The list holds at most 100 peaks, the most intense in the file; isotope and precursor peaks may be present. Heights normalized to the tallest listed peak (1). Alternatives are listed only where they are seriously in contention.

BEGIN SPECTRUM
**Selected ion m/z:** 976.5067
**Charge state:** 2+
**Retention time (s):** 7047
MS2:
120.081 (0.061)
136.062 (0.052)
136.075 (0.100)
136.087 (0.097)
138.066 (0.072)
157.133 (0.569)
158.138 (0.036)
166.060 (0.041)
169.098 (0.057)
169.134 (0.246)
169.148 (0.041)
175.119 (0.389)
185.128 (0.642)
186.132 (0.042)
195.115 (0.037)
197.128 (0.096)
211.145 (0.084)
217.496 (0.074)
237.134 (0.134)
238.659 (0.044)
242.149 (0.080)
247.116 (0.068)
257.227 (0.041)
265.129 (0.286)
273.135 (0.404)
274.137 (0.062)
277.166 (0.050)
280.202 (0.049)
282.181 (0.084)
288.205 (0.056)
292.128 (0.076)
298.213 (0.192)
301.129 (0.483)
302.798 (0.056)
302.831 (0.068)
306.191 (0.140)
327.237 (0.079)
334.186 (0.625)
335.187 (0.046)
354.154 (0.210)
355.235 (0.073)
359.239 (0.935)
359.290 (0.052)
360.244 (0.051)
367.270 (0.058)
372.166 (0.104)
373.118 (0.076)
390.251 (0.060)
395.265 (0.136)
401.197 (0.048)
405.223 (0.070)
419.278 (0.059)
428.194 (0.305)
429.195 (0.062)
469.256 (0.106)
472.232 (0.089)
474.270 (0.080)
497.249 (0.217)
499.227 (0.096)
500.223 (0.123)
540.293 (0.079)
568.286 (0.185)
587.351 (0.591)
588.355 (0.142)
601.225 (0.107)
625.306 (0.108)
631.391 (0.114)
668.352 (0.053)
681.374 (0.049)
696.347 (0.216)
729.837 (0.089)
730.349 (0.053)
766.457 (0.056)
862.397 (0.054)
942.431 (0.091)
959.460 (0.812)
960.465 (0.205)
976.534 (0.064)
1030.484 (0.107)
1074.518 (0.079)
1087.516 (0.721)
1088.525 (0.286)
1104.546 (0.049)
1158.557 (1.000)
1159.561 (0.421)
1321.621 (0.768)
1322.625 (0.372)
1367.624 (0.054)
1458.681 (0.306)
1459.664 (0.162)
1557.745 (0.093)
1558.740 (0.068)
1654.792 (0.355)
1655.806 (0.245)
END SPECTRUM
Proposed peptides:
1. AIIPVHYAGAPC(cam)DLDALR	near certain, 99%
Mods: carbamidomethylation on C12; Calculated monoisotopic mass: 1950.9986 Da; Error: +0.1 ppm; Matched intensity: 77%; Bond coverage: 14 of 17; Protein match: UDP-4-amino-4-deoxy-L-arabinose--oxoglutarate aminotransferase (arnB, B4ETL5); Residues whose order the peaks leave open: A1-I2, G9-A10, C12-D13
Peak labels:
  136.08 Y immonium
  157.13 a2
  158.14 a2 iso1
  169.10 internal AP
  169.13 internal PV-CO
  175.12 y1
  185.13 b2
  186.13 b2 iso1
  197.13 internal PV
  211.15 internal IP
  237.13 internal VH
  273.14 internal HY-CO
  274.14 internal HY-CO iso1
  280.20 b3-H2O
  288.21 y2
  292.13 internal YAG
  298.21 b3
  301.13 internal HY
  334.19 internal PVH
  335.19 internal PVH iso1
  359.24 y3
  360.24 y3 iso1
  367.27 a4
  372.17 internal HYA
  373.12 internal PC(cam)D
  395.27 b4
  474.27 y4
  497.25 internal PVHY
  568.29 internal PVHYA
  587.35 y5
  588.36 y5 iso1
  601.23 internal PC(cam)DLD
  625.31 internal PVHYAG
  631.39 b6
  729.84 y13^2
  862.40 y7
  942.43 y8-NH3
  959.46 y8
  960.47 y8 iso1
  1087.52 y10
  1088.53 y10 iso1
  1158.56 y11
  1159.56 y11 iso1
  1321.62 y12
  1322.63 y12 iso1
  1458.68 y13
  1557.75 y14
  1558.74 y14 iso1
  1654.79 y15
  1655.81 y15 iso1

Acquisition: The study's record names Candida albicans and Proteus mirabilis HI4320. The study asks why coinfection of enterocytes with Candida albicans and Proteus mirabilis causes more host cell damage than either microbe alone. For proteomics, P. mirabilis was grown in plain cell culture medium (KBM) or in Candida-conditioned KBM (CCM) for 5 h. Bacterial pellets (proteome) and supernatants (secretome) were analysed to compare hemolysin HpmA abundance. Sample details: strain: HI4320; medium: KBM cell culture medium; treatment: none (unconditioned medium); time: 5 h. Proteolytic enzyme: trypsin. Instrument = Q Exactive HF.